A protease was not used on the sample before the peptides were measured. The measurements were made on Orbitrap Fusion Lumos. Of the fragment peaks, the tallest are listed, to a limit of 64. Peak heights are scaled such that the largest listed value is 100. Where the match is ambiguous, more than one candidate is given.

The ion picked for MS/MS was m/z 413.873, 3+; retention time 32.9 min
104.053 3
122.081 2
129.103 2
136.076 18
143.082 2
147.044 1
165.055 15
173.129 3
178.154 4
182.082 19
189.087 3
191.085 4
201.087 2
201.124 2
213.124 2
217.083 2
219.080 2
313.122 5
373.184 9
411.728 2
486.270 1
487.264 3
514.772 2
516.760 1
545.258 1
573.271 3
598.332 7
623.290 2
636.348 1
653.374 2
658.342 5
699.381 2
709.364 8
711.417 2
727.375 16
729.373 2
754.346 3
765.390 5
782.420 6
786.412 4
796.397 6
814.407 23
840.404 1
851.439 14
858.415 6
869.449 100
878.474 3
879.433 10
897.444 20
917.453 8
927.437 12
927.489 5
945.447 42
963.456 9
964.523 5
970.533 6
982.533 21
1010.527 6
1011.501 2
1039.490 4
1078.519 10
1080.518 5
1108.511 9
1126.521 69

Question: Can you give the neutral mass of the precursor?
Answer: The expression (m/z − 1.00728) × 3 evaluates to 1238.597 Da.

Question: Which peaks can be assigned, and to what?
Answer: 182.082 = y_1, 313.122 = y_2, 754.346 = y_6, 1039.490 = y_8, 1126.521 = y_9, 201.124 = b_2, 486.270 = b_4, 711.417 = b_6, 927.489 = b_8, 1108.511 = y_9-H2O, 411.728 = b_7-H2O++, 173.129 = a_2, 373.184 = int. SER, 573.271 = int. PKESM, 104.053 = immonium M, 136.076 = immonium Y

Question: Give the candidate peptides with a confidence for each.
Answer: ISERPKESMY
Reliability: confident, 99%

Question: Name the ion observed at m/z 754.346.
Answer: m/z 754.346 is labelled y_6, which refers to the last 6 residues (PKESMY), charge 1+.

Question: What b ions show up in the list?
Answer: b2, b4, b6 and b8.

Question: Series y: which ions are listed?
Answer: y1, y2, y6, y8 and y9.

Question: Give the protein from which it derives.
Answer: Krueppel-like factor 10 (KLF10, Q13118), residues 19 to 28.